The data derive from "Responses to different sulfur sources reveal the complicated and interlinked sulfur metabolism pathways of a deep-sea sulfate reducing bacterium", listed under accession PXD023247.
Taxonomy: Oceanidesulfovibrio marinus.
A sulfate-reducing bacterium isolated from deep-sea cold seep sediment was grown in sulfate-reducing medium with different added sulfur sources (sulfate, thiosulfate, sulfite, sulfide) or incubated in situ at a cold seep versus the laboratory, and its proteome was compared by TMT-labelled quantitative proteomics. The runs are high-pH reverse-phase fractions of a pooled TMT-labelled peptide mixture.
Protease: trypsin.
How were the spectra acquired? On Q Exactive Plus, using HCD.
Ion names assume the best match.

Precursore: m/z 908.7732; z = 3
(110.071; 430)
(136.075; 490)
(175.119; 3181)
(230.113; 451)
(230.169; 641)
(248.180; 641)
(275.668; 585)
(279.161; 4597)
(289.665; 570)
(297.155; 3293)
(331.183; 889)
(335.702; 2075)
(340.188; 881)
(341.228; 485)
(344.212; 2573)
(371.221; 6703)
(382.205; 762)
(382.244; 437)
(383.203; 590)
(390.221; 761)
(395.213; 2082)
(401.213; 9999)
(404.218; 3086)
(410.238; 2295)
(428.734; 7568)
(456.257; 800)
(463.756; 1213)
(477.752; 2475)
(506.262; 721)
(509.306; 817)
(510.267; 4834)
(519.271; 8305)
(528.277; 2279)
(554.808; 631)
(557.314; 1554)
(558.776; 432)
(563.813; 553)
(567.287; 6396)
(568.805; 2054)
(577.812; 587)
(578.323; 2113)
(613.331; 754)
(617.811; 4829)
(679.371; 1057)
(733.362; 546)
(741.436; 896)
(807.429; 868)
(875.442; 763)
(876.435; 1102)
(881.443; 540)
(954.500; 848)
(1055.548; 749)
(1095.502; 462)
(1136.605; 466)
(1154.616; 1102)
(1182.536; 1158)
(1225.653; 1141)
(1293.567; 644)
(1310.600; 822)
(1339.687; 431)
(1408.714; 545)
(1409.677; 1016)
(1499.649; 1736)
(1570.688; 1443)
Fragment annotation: y1 +R (175.119), y3 +PE (401.213), y4 +R (557.314), y4^2 (279.161), y5^2 +L (335.702), y6 +A (741.436), y6^2 (371.221), y7^2 +D (428.734), y8^2 +Y (510.267), y9^2 +N (567.287), y10^2 +T (617.811), y13 +GGC[Trioxidation] (1499.649), y14 +A (1570.688), b1 +[TMT6plex]-N (344.212), b3 +PH (578.323), b3^2 (289.665), b4 +T (679.371), b4^2 (340.188), b5 +Q (807.429), b5^2 (404.218), b6 +F (954.500), b6^2 (477.752), b7 +T (1055.548), b7^2 (528.277), b8 +V (1154.616), b8^2 (577.812), b9 +A (1225.653), b9^2 (613.331), b11 +GG (1339.687), y3-H2O (383.203), y9-NH3^2 (558.776), y21-NH3^2 (1182.536), b4-H2O^2 (331.183), b5-H2O^2 (395.213), b7-H2O^2 (519.271), b8-H2O (1136.605), b8-H2O^2 (568.805), internal TQ (230.113), internal ALR (341.228), internal DALR (456.257), Imm-H (110.071), Imm-Y (136.075), intact tag (230.169)
Sequences that fit:
#1 [TMT6plex]-NPHTQFTVAGGC[Trioxidation]TNYDALRPER (85%)
Chemical formula: C112[13C]4H179N34[15N]O39S | Error: +1.9 ppm | Matched intensity: 83% | Species: Oceanidesulfovibrio marinus | Neutral mass: 2723.298 Da